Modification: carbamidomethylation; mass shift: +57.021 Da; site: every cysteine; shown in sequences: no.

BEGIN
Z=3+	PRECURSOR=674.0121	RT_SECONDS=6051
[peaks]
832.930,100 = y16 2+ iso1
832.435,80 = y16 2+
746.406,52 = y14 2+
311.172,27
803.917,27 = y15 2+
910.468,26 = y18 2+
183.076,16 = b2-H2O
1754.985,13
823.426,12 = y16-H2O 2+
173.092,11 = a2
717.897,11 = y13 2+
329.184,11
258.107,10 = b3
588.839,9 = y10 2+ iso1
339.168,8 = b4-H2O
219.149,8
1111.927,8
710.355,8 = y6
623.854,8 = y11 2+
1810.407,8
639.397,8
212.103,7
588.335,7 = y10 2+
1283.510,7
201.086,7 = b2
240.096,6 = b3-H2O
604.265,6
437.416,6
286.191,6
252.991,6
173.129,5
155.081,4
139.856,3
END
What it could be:
1. EAGVGN[Deamidated]GTSAPVRLPFSGFR (0.90)
Elemental formula: C89H138N26O28
Monoisotopic mass: 2019.0174 Da
Precursor error: -1.4 ppm
Bond coverage: 9 of 19
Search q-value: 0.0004
Protein: m7GpppX diphosphatase (Dcps, Q9DAR7)
Position in protein: 28-47
Observed mass: 2019.014 Da
Order taken from the database: E1-A2, T8-S9, P11-L14, P15-R20

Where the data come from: The sample analysed here came from Mus musculus. Recorded for this sample: material: retina; genotype: wild type; health: healthy; time: postnatal day 38; setting: dark rearing to postnatal day 28, then cyclic light rearing for 9 days; sex: male. Enzyme: trypsin. Instrument: Q Exactive; fragmentation: HCD.